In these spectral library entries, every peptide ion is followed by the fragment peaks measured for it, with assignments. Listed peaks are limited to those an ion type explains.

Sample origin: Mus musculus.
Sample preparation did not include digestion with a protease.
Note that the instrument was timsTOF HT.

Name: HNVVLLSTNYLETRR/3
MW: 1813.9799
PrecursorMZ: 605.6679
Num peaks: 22
252.11 23 b2
282.17 11 b5^2+
333.16 9 b3-H2O
337.70 8 y5^2+
351.18 34 b3
432.27 7 y3
450.24 16 b4
544.28 10 y4-NH3
561.31 10 y4
563.33 10 b5
570.29 8 y9^2+
599.66 9 precursor-H2O^3+
600.00 37 precursor-NH3^3+
626.84 12 y10^2+
676.41 9 b6
732.91 61 y12^2+
773.44 8 y13-H2O^2+
782.44 31 y13^2+
820.94 7 b14^2+
830.95 9 y14-NH3^2+
837.46 14 y6
839.47 100 y14^2+
Probability correct: 0.99